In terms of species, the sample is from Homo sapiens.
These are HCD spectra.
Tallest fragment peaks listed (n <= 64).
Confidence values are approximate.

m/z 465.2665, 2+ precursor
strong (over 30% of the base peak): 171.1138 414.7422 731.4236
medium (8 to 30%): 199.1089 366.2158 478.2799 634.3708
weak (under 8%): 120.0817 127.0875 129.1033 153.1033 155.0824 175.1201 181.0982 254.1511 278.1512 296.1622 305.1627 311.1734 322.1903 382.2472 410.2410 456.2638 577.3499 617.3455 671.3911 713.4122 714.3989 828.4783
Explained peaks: 175.1201 is y1 +R, 322.1903 is y2 +F, 478.2799 is y4 +GV, 577.3499 is y5 +V, 634.3708 is y6 +G, 731.4236 is y7 +P, 366.2158 is y7^2, 828.4783 is y8 +P, 414.7422 is y8^2, 199.1089 is b2 +TP, 296.1622 is b3 +P, 305.1627 is y2-NH3, 617.3455 is y6-NH3, 714.3989 is y7-NH3, 181.0982 is b2-H2O, 278.1512 is b3-H2O, 171.1138 is a2, 456.2638 is precursor-H2O^2, 127.0875 is int(PG-CO), 155.0824 is int(PG), 254.1511 is int(PGV), 311.1734 is int(PGVG), 410.2410 is int(PGVGV), 120.0817 is immonium F
First choice: TPPGVGVFR 0.99
Formula: C43H68N12O11; Mass error: +5.8 ppm; Backbone bonds with an ion: 7 of 8